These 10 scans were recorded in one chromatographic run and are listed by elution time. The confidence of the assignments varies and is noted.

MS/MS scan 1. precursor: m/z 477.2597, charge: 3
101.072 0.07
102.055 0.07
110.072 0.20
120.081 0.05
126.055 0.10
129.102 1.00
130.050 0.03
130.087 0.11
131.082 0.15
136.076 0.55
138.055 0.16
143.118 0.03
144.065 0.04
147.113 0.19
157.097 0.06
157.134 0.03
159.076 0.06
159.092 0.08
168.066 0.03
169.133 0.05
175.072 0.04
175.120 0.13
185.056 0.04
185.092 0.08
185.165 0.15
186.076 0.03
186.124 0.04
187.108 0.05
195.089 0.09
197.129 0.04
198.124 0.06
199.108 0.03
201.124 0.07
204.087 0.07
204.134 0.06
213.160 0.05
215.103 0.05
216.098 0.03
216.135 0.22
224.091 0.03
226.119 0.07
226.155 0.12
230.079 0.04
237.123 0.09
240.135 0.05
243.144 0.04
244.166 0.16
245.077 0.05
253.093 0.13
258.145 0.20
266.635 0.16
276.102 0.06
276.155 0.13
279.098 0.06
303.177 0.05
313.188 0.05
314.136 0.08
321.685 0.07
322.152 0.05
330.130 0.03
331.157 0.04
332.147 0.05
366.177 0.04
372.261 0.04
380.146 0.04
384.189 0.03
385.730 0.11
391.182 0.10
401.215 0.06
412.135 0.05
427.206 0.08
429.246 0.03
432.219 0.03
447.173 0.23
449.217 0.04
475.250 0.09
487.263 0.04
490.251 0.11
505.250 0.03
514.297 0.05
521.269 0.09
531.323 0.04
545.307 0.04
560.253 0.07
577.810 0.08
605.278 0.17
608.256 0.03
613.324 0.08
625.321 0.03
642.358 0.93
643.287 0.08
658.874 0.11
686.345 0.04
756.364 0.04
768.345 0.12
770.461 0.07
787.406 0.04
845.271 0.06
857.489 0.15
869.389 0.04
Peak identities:
Q immonium	101.07
y1-H2O	129.10
y1-NH3	130.09
y1	147.11
W immonium	159.09
b2-NH3	226.12
y2-H2O	226.16
b2	243.14
y2	244.17
b6++	321.69
y3	372.26
b4-NH3	384.19
b4	401.22
b5	514.30
b6	642.36
y6	787.41
Proposed peptide: KNTGLQDNWKPK picked at isotope +1
Match probability: 0.99
Lower-ranked matches: nothing close
Chemical formula: C63H101N19O19
Calculated monoisotopic mass: 1427.7521 Da
Matched intensity: 31%
Neutral mass: 1428.757 Da (M+1 peak)
Stretches of unproven order: K1-N2, T3-G4, D7-W9

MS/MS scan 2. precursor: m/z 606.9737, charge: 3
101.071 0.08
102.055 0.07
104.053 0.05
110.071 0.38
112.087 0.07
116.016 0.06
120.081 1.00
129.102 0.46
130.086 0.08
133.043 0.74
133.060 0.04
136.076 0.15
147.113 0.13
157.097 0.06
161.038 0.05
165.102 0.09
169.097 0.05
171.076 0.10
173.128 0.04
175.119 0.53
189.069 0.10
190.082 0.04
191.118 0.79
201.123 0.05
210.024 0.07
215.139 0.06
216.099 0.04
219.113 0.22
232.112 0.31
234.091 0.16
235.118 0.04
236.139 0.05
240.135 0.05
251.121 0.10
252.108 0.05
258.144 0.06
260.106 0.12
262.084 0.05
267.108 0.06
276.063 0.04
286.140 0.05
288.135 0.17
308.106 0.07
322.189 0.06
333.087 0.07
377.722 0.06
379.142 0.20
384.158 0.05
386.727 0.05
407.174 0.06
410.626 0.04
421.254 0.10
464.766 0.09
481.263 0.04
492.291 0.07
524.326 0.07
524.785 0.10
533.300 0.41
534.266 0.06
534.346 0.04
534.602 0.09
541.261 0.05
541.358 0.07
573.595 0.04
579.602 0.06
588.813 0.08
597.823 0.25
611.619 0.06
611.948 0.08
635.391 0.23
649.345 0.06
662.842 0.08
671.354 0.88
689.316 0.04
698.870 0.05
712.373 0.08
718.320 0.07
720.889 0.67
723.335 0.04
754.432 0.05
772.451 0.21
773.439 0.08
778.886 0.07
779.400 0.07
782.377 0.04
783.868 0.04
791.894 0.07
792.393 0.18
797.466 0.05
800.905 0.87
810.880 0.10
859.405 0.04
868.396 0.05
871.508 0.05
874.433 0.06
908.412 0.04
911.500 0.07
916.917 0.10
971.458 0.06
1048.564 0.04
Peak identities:
E immonium	102.06
H immonium	110.07
R-NH3 immonium	112.09
F immonium	120.08
C(cam) immonium	133.04
y1	175.12
a2	191.12
int(NT)	216.10
b2	219.11
int(C[Carbamidomethyl]V-CO)	232.11
int(HN)	252.11
int(C[Carbamidomethyl]V)	260.11
int(EH)	267.11
int(FC[Carbamidomethyl])	308.11
b3	379.14
int(FC[Carbamidomethyl]V)	407.17
y8++	464.77
y9-NH3++	524.79
y9++	533.30
y10-H2O++	588.81
y10++	597.82
y11-NH3++	662.84
y11++	671.35
y12-NH3++	712.37
y12++	720.89
y13-H2O++	791.89
y13-NH3++	792.39
y7-NH3	797.47
y13++	800.91
y14++	874.43
y8-NH3	911.50
y9-NH3	1048.56
Proposed peptide: AFC[Carbamidomethyl]VFEHNTGTPLR[Methyl]R
Match probability: 0.45
Lower-ranked matches: nothing close
Neutral mass: 1817.899 Da

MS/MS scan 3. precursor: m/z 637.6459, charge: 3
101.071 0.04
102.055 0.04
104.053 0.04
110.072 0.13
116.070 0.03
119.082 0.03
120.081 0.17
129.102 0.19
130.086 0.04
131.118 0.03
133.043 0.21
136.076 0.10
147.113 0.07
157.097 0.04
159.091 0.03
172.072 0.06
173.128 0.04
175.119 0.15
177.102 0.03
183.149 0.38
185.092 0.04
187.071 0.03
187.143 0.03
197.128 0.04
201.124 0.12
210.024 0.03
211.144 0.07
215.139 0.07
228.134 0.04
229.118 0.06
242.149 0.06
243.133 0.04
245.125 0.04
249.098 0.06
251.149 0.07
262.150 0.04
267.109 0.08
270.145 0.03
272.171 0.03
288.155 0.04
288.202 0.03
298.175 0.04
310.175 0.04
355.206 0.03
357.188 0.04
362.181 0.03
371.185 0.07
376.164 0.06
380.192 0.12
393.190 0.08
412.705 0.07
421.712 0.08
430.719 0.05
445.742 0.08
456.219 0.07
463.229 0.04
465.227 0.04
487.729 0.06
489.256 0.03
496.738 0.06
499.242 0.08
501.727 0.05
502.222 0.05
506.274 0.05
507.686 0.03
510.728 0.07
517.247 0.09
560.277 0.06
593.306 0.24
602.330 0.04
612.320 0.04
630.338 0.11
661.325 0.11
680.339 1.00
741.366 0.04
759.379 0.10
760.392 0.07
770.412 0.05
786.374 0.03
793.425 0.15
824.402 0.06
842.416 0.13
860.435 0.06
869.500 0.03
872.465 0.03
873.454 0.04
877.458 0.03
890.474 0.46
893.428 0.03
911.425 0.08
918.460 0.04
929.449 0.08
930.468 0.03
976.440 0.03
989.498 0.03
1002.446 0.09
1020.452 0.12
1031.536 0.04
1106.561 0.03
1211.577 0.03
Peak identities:
a1	102.06
M immonium	104.05
H immonium	110.07
C(cam) immonium	133.04
int(IS-CO)	173.13
y1	175.12
int(PI-CO)	183.15
int(IS)	201.12
int(PI)	211.14
int(LE-CO)	215.14
int(LE)	243.13
y2-NH3	245.13
b2-H2O	249.10
int(HI)	251.15
y2	262.15
b2	267.11
y5-H2O++	288.16
int(PIS)	298.18
b3-H2O	362.18
b6-H2O++	371.19
y3-NH3	376.16
b3	380.19
y3	393.19
b7-H2O++	421.71
b7++	430.72
y8++	445.74
y4-NH3	489.26
b4-H2O	499.24
b8-H2O++	501.73
y4	506.27
b8++	510.73
b4	517.25
y5	593.31
b5-H2O	612.32
b5	630.34
y6	680.34
b6-H2O	741.37
b6	759.38
y7	793.43
b7-H2O	842.42
b7	860.44
y8-H2O	872.47
y8-NH3	873.45
y8	890.47
b8-H2O	1002.45
b8	1020.45
Proposed peptide: EHIHLETC[Carbamidomethyl]PISSIMSR picked at isotope +1
Match probability: 0.99
Lower-ranked matches: nothing close
Chemical formula: C80H132N24O26S2
Calculated monoisotopic mass: 1908.9186 Da
Matched intensity: 66%
Neutral mass: 1909.916 Da (M+1 peak)
Stretches of unproven order: E1-H2

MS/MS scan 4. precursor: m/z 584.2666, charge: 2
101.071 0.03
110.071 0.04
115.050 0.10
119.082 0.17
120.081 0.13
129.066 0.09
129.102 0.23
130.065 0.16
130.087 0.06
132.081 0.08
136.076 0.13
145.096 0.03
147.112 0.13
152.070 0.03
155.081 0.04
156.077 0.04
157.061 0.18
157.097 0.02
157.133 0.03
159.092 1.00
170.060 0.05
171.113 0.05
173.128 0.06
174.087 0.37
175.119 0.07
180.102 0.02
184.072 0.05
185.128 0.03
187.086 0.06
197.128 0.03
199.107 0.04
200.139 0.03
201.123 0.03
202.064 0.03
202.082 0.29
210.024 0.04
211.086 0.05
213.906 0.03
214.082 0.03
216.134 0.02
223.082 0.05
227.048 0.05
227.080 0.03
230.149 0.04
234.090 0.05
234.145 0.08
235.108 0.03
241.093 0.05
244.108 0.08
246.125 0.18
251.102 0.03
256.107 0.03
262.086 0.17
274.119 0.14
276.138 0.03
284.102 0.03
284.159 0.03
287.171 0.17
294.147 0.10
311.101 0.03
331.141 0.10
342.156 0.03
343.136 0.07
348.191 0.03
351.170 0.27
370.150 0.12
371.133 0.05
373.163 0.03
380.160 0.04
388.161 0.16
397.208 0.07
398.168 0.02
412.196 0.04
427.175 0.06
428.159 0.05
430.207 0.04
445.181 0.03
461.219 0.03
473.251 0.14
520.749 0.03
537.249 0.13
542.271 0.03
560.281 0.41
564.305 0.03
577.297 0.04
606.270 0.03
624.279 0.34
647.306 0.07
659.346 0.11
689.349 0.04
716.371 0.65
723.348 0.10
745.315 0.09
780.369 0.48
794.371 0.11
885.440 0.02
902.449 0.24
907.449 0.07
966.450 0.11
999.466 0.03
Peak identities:
y1-H2O	129.10
y1-NH3	130.09
y1	147.11
W immonium	159.09
a2	174.09
b2-H2O	184.07
b2	202.08
y2-CH4SO	230.15
y2-H2O	276.14
y3-CH4SO	287.17
y2	294.15
int(SWG)	331.14
y3	351.17
b3-H2O	370.15
b3-NH3	371.13
b3	388.16
b4-H2O	427.18
b4-NH3	428.16
int(SWGV)	430.21
b4	445.18
y4-CH4SO	473.25
y4	537.25
y5-CH4SO	560.28
y5-H2O	606.27
y5	624.28
y6-CH4SO	659.35
y7-CH4SO	716.37
y6	723.35
y7	780.37
y8-CH4SO	902.45
y8	966.45
Proposed peptide: NSWGVSWGM[Oxidation]K
Match probability: 0.75
Lower-ranked matches: nothing close
Neutral mass: 1166.519 Da

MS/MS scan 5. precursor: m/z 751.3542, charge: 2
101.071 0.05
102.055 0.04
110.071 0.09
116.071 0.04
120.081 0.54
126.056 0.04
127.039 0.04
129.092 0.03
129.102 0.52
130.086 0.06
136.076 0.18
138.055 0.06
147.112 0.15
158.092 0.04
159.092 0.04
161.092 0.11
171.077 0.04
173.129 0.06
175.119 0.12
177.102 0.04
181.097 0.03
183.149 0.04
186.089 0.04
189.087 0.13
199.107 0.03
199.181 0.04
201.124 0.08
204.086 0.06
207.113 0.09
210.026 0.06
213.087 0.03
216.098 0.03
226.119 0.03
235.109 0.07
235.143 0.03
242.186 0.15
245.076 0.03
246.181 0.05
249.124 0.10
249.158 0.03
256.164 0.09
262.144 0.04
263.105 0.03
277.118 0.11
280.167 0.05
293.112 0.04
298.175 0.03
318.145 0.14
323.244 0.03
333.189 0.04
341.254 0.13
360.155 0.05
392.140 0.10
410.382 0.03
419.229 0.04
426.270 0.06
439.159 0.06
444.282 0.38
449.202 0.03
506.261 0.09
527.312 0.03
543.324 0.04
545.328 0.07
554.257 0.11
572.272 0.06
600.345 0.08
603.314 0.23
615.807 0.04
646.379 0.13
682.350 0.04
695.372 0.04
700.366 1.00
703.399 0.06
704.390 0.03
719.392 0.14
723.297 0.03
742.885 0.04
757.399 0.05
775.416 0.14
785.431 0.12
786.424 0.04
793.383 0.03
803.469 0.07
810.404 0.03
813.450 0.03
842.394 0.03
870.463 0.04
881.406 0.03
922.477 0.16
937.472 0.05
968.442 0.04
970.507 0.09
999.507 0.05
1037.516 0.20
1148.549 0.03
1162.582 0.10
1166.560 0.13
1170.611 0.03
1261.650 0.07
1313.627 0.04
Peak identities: no assignments
Proposed peptide: no confident match
Neutral mass: 1500.694 Da

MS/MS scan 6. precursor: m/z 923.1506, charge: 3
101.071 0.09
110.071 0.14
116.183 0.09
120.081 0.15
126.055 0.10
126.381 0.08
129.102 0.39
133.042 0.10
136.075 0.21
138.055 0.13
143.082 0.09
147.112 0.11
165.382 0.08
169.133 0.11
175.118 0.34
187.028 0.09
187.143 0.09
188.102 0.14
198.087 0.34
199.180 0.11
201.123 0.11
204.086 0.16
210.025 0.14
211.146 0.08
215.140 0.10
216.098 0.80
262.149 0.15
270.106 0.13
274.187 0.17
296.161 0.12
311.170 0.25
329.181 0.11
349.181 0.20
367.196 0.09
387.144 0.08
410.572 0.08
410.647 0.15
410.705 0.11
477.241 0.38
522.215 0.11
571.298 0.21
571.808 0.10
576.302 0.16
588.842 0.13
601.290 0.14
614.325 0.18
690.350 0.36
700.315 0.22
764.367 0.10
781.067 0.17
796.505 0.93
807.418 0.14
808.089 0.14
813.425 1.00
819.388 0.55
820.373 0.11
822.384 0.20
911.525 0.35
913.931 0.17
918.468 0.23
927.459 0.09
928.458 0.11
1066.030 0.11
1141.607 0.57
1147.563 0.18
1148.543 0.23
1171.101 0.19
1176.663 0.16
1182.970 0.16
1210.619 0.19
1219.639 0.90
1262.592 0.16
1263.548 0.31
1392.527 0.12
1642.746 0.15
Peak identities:
H immonium	110.07
C(cam) immonium	133.04
y1	175.12
a2	188.10
b2-H2O	198.09
b2	216.10
b3-H2O	311.17
b3	329.18
y10++	588.84
y7	796.51
y21+++	813.43
y8	911.53
b16++	928.46
y18++	1066.03
b20++	1147.56
b10	1148.54
y20++	1171.10
y10	1176.66
y21-H2O++	1210.62
y21++	1219.64
Proposed peptide: NTLPPIC[Carbamidomethyl]THNVIDDHKDPILNALR picked at isotope +1
Match probability: 0.90
Lower-ranked matches: nothing close
Chemical formula: C120H196N36O37S
Calculated monoisotopic mass: 2765.4283 Da
Matched intensity: 43%
Neutral mass: 2766.430 Da (M+1 peak)
Stretches of unproven order: N1-T2, P5-I6, C7-N10, V11-D14, H15-K16, P18-L20, N21-L23

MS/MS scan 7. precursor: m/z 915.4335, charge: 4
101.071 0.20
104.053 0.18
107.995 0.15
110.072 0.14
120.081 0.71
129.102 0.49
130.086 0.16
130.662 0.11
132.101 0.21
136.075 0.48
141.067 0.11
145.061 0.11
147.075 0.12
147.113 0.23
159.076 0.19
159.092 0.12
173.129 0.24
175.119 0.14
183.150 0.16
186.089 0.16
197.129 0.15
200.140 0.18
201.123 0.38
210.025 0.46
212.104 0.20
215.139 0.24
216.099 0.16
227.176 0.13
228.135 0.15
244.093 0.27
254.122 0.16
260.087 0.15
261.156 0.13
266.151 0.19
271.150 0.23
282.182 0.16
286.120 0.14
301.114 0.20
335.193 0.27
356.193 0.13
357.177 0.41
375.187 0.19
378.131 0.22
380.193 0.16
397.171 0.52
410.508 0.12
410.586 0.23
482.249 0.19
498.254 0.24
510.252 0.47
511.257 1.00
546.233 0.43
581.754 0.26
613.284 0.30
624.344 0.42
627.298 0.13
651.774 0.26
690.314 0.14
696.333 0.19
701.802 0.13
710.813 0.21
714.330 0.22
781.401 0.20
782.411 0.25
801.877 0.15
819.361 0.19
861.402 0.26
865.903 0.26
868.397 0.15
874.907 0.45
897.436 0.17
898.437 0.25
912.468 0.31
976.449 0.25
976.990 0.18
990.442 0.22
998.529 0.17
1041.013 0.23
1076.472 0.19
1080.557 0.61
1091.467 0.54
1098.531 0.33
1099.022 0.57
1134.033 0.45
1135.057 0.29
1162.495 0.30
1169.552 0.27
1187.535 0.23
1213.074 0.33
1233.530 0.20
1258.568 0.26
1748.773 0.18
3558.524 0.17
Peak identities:
Q immonium	101.07
M immonium	104.05
F immonium	120.08
y1-H2O	129.10
y1-NH3	130.09
Y immonium	136.08
y1	147.11
y3-H2O++	159.09
b2-NH3	254.12
b2	271.15
y3	335.19
int(FDD)	378.13
int(PDPS)	397.17
b4	482.25
y4	498.25
b9++	546.23
b10++	581.75
b5	613.28
y5	627.30
b12-H2O++	651.77
b6-H2O	696.33
b6	714.33
y14++	781.40
b7	861.40
y16++	912.47
b8	976.45
y17++	976.99
y18++	1041.01
y10	1080.56
b9	1091.47
y19++	1098.53
y20++	1134.03
b10	1162.50
y21++	1169.55
y22++	1213.07
b11	1233.53
Proposed peptide: NRPNMTFDDAASAADQEFDLRPDPSGVLEYSTK picked at isotope +1
Match probability: 0.90
Lower-ranked matches: nothing close
Chemical formula: C156H237N43O57S
Calculated monoisotopic mass: 3656.6689 Da
Matched intensity: 45%
Neutral mass: 3657.705 Da (M+1 peak)
Stretches of unproven order: N1-R2, P3-N4, F18-D19, L20-D23, P24-L28, S31-T32

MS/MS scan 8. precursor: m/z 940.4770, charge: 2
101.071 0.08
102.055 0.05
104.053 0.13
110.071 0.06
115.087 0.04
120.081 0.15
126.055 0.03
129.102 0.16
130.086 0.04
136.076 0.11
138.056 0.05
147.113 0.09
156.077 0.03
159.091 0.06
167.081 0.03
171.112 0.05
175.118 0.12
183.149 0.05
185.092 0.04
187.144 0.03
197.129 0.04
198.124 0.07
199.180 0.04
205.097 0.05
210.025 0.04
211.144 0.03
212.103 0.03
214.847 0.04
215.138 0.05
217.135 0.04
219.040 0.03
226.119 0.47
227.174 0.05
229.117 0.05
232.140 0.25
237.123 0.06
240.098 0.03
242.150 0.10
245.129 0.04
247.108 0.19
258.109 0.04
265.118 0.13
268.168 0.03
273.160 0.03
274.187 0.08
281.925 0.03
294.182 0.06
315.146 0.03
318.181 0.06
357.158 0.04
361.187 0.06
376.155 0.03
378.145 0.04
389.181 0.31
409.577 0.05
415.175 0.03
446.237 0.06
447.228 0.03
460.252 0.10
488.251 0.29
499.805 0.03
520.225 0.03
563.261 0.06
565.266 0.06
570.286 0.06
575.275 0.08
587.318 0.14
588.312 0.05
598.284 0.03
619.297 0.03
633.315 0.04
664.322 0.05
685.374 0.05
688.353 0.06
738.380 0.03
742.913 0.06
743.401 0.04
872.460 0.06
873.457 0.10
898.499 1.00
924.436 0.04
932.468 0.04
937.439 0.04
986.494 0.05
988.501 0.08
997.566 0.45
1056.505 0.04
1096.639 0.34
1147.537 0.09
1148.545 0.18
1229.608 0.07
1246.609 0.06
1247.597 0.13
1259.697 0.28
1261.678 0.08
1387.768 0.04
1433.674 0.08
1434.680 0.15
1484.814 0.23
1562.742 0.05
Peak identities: no assignments
Proposed peptide: none found
Neutral mass: 1878.939 Da

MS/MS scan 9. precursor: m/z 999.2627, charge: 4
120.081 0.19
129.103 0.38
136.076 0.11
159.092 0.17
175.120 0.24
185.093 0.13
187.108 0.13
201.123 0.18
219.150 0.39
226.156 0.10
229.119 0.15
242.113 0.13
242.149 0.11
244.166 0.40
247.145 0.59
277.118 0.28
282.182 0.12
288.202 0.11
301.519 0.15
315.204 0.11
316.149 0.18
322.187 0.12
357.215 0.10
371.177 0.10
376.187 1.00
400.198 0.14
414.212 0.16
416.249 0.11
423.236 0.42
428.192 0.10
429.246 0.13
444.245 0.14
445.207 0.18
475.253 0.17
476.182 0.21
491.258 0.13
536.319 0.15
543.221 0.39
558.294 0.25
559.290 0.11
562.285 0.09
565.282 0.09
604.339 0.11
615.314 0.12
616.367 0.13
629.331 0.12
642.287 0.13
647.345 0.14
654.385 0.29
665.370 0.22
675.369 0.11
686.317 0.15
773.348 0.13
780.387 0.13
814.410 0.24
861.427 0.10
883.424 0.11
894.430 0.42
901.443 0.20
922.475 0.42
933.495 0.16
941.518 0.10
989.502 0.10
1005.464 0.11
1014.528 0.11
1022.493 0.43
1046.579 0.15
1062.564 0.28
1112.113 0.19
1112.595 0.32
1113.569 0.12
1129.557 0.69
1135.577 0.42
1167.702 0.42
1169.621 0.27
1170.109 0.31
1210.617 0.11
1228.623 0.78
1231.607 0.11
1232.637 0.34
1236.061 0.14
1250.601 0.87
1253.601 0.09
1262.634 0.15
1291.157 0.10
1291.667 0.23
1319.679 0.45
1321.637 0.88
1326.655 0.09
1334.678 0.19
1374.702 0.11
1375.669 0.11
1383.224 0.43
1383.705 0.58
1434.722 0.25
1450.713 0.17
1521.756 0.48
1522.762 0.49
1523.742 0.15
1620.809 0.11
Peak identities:
y1-H2O	129.10
W immonium	159.09
y2-H2O	226.16
int(PSG)	242.11
y2	244.17
y3	315.20
int(VES)	316.15
b3	357.22
int(PIC[Carbamidomethyl])	371.18
y4	416.25
int(PSGW)	428.19
b4	444.25
int(C[Carbamidomethyl]SID)	476.18
int(PSGWD)	543.22
b10++	565.28
y6	616.37
int(PSGWDV)	642.29
b6	654.39
int(PIC[Carbamidomethyl]SID)	686.32
b7	814.41
b8-H2O	883.42
b8	901.44
y26+++	922.48
b9	1014.53
y20++	1062.56
y21++	1112.11
b10	1129.56
y11	1167.70
y22++	1169.62
b11-H2O	1210.62
b11	1228.62
y23++	1262.63
y24++	1291.16
y24++ 13C	1291.67
y25++	1334.68
y26-NH3++	1374.70
y26++	1383.22
Proposed peptide: KVESPIC[Carbamidomethyl]SIDVPSGWDVENGDENGLKPDLLISLTAPK picked at isotope +1
Match probability: 0.90
Lower-ranked matches: nothing close
Chemical formula: C175H282N44O60S
Calculated monoisotopic mass: 3992.0089 Da
Matched intensity: 36%
Neutral mass: 3993.022 Da (M+1 peak)
Stretches of unproven order: K1-E3, P5-I6, E18-K26, P27-I31, S32-L33, P36-K37

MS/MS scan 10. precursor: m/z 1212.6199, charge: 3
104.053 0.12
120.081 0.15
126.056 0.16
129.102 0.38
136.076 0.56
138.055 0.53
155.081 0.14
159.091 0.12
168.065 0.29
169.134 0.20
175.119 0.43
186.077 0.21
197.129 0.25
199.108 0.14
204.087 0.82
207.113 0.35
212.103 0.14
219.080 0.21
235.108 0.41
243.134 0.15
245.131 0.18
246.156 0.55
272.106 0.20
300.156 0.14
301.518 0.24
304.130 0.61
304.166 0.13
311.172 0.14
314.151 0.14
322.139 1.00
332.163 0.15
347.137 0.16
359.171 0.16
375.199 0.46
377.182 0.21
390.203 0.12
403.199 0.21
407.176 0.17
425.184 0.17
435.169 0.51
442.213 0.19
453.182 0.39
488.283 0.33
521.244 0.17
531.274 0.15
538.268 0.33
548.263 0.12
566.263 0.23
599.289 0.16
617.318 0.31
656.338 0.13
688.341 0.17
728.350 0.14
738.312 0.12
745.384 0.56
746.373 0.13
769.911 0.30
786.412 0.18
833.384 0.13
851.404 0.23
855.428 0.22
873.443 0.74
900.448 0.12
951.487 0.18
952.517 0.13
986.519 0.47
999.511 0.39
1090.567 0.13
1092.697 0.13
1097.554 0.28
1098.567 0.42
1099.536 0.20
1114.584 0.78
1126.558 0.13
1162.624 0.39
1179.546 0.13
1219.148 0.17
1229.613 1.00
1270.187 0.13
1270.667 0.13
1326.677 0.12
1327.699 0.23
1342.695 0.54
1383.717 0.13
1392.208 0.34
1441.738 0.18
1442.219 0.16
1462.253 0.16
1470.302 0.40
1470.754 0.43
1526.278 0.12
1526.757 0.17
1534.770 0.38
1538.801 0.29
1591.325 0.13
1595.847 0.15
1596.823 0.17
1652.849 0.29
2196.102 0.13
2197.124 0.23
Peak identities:
M immonium	104.05
F immonium	120.08
Y immonium	136.08
y1	175.12
a2	207.11
int(GGP)	212.10
b2	235.11
y2	246.16
int(E[Methyl]GV)	300.16
int(GGPV)	311.17
int(MNT)	347.14
int(FGGP)	359.17
y3	375.20
y4	488.28
y5	617.32
y6-NH3	728.35
y6	745.38
y13++	769.91
y7-H2O	855.43
y7	873.44
y8	986.52
y9-NH3	1097.55
y9	1114.58
y10	1229.61
y11	1342.70
y13	1538.80
y29-H2O++	1591.33
y14	1595.85
y15	1652.85
Proposed peptide: YAAMIE[Methyl]GVMNTLK[Methyl]PTSTFGGPVLDQIQQELEAR
Match probability: 0.65
Lower-ranked matches: nothing close
Neutral mass: 3634.838 Da

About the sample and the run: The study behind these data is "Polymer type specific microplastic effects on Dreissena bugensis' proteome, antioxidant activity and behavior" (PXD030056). Species of origin: Dreissena rostriformis bugensis. Experimental condition: material: digestive gland. Protein digestion was performed with trypsin. Spectra were acquired on Q Exactive HF-X.